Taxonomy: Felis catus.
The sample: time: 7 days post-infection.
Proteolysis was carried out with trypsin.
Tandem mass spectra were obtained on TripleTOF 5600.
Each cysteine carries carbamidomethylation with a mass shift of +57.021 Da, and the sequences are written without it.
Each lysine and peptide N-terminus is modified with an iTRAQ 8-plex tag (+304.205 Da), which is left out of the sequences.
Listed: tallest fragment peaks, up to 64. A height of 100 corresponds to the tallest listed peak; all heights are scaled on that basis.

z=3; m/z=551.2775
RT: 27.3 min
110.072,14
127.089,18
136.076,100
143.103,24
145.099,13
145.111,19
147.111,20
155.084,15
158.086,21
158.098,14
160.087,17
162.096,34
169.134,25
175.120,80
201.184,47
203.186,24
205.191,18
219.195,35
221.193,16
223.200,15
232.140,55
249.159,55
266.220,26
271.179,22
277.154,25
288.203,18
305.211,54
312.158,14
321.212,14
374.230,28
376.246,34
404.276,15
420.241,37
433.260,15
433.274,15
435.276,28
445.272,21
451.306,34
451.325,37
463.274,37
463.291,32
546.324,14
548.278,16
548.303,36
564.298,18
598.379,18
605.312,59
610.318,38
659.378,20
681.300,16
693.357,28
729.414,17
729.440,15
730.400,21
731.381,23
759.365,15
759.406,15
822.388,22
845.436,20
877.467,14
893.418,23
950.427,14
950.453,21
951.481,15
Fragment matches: y1 = 175.120 | y2 = 288.203 | y3 = 435.276 | y5 = 693.357 | y6 = 822.388 | y8 = 950.453 | b1 = 376.246 | b2 = 433.274 | b3 = 548.303 | b4 = 605.312 | b6 = 759.406 | y2-NH3 = 271.179 | tag ion = 305.211
Best hit: AGDGPGAEEEFLR, confident
Modified residues: only the fixed ones | Formula: C64[13C]7H110N19[15N]O25 | Calculated monoisotopic mass: 1650.8156 Da | Precursor mass error: -3.0 ppm | Bonds covered: 11 of 12 | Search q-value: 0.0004 | Neutral mass: 1650.811 Da | Order not shown by the fragments: none